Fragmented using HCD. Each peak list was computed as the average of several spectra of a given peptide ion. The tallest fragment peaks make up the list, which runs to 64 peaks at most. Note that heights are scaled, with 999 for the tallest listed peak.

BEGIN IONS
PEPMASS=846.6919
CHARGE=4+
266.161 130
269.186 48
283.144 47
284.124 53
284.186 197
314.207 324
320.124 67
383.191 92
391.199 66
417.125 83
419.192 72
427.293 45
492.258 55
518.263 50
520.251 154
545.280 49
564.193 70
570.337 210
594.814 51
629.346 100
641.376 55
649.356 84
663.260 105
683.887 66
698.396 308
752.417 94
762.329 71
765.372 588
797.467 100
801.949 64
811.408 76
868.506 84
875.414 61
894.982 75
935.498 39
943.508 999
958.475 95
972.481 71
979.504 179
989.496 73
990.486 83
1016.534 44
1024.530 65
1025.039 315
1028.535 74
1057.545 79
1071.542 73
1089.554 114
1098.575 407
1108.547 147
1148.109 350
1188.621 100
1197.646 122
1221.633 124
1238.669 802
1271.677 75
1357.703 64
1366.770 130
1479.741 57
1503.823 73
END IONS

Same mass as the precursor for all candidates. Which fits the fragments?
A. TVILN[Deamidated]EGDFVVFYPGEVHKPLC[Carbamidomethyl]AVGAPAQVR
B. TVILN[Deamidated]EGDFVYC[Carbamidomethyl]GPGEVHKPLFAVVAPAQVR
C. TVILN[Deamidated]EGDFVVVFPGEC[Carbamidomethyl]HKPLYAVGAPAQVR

Candidate A.

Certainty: 99%
Assigned peaks:
266.161  int(HK)
284.124  int(PGE)
314.207  b3+
320.124  int(GDF)
383.191  int(PGEV)
417.125  int(N[Deamidated]EGD)
419.192  int(GDFV)
427.293  b4+
520.251  int(PGEVH)
570.337  y5+
629.346  y18+++
641.376  y6+
683.887  y13++
698.396  y7+
752.417  y14++
797.467  y8+
801.949  y15++
868.506  y9+
894.982  y17++
943.508  y18++
972.481  b9-H2O+
990.486  b9+
1016.534  y19-NH3++
1025.039  y19++
1028.535  y10+
1071.542  b10-H2O+
1089.554  b10+
1098.575  y20++
1148.109  y21++
1188.621  b11+
1197.646  y22++
1221.633  y12-NH3+
1238.669  y12+
1366.770  y13+
1503.823  y14+